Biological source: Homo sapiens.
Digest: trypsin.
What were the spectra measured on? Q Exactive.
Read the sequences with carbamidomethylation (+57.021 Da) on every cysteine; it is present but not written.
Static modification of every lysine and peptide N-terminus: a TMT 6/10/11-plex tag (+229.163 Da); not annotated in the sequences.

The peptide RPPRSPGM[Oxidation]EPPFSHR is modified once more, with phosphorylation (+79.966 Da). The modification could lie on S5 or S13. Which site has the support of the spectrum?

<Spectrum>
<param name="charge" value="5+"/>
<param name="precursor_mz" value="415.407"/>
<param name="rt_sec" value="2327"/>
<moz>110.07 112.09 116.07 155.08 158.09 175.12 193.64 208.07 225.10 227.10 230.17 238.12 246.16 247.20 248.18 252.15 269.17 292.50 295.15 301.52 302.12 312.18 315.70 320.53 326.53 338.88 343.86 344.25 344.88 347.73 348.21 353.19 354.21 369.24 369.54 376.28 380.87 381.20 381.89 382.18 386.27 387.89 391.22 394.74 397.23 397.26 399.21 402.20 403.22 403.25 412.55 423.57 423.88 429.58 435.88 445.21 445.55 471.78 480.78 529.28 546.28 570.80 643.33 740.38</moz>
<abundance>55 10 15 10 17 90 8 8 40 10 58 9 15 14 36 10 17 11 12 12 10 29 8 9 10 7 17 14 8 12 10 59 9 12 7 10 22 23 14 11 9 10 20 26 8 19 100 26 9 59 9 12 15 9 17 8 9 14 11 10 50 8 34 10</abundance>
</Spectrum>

Judged by b7³⁺ at 353.19, y3 at 399.21 and y4 at 546.28, the fit is to S5 and not to S13. The modification is on S5: RPPRS[Phospho]PGM[Oxidation]EPPFSHR.

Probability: 0.99
Assignments: y1 = 175.12, y2 = 312.18, y3 = 399.21, y4 = 546.28, y5 = 643.33, y6 = 740.38, b1 = 386.27, b1²⁺ = 193.64, b4³⁺ = 246.16, b7²⁺ = 529.28, b7³⁺ = 353.19, b8³⁺ = 402.20, b9³⁺ = 445.21, y1-NH3 = 158.09, y2-NH3 = 295.15, y3-H2O = 381.20, y3-NH3 = 382.18, b5-H3PO4²⁺ = 403.25, int. PG = 155.08, int. SH = 225.10, int. EP = 227.10, int. PGM[Oxidation] = 302.12, imm H = 110.07, imm R-NH3 = 112.09, whole tag = 230.17, b9³⁺+i = 445.55